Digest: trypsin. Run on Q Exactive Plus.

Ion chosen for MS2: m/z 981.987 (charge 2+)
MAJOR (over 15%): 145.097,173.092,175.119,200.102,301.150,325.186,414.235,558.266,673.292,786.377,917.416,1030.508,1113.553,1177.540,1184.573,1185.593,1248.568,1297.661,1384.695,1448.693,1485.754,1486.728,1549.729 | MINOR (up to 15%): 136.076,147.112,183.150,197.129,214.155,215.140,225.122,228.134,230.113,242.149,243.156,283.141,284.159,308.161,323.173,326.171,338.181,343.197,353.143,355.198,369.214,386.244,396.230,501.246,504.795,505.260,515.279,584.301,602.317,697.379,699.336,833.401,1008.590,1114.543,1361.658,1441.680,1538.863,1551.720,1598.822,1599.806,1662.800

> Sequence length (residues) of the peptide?
Residue count: 17.

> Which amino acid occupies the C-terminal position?
That is arginine (R).

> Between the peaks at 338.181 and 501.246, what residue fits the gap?
The separation is 163.065, consistent with tyrosine (Y) at residue mass 163.063.

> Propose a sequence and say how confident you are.
TAQLTSLAM[+15.9949]LMLDGYYR, 99%

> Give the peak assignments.
136.076 is imm(Y), 145.097 is a2, 173.092 is b2, 175.119 is y1, 197.129 is LT-H2O internal, 200.102 is AQ internal, 214.155 is QL-CO internal, 215.140 is LT internal, 242.149 is QL internal, 283.141 is b3-H2O, 301.150 is b3, 325.186 is QLT-H2O internal, 338.181 is y2, 343.197 is QLT internal, 396.230 is b4-H2O, 414.235 is b4, 501.246 is y3, 515.279 is b5, 558.266 is y4, 584.301 is b6-H2O, 602.317 is b6, 673.292 is y5, 697.379 is b7-H2O, 786.377 is y6, 917.416 is y7, 1030.508 is y8, 1177.540 is y9, 1184.573 is y10-CH4SO, 1248.568 is y10, 1297.661 is y11-CH4SO, 1361.658 is y11, 1384.695 is y12-CH4SO, 1448.693 is y12, 1549.729 is y13, 1598.822 is y14-CH4SO, 1662.800 is y14